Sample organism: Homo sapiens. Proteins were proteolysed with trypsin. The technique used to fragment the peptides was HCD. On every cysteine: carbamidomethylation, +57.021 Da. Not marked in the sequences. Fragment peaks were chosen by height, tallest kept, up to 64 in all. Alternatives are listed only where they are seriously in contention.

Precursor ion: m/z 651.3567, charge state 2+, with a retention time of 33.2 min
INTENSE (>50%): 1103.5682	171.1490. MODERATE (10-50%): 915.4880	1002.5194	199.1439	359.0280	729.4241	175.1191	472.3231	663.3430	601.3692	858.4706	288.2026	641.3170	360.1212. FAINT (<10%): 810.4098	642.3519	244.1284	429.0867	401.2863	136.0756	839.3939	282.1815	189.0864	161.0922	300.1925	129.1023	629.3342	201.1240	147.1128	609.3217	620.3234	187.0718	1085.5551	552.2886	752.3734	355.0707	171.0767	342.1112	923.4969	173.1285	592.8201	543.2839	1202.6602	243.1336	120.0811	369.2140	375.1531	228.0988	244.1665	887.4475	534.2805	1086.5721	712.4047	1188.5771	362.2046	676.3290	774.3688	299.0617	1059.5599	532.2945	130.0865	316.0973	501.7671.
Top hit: VVTSGEQEAILR
Reliability: confident
Modifications: none | Chemical formula: C55H96N16O20 | Theoretical neutral mass: 1300.6987 Da | Source protein: Zinc finger protein 483 (ZNF483, Q8TF39) | Position in protein: 31-42 | Taxon: Homo sapiens | Precursor neutral mass: 1300.699 Da
Labelled peaks: 1103.5682 [y10+], 171.1490 [a2+], 915.4880 [y8+], 1002.5194 [y9+], 199.1439 [b2+], 729.4241 [y6+], 175.1191 [y1+], 472.3231 [y4+], 601.3692 [y5+], 858.4706 [y7+], 288.2026 [y2+], 642.3519 [precursor-H2O++], 401.2863 [y3+], 282.1815 [b3-H2O+], 189.0864 [int(TS)], 161.0922 [int(TS-CO)], 300.1925 [b3+], 201.1240 [int(VT)], 187.0718 [int(GE)], 1085.5551 [y10-H2O+], 552.2886 [y10++], 171.0767 [int(TS-H2O)], 173.1285 [int(VT-CO)], 592.8201 [y11-H2O++], 543.2839 [y10-H2O++], 369.2140 [b4-H2O+], 375.1531 [int(TSGE)], 712.4047 [y6-NH3+], 501.7671 [y9++]